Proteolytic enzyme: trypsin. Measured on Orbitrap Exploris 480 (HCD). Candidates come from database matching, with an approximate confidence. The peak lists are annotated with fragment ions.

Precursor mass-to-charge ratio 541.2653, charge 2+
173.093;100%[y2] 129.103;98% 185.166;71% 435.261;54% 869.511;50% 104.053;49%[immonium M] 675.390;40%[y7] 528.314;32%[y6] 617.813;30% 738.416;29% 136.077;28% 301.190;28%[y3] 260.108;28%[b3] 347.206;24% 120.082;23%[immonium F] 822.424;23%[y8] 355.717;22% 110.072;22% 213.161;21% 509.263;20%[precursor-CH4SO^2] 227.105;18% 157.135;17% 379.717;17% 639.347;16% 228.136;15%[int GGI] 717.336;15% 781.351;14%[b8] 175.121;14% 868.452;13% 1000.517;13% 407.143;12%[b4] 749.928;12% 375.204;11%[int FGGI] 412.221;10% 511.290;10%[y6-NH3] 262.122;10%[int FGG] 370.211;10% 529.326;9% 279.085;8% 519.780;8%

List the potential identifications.
AGMM(+15.99)FGGIKPG
Confidence: near certain, 99%

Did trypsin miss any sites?
Count: 0.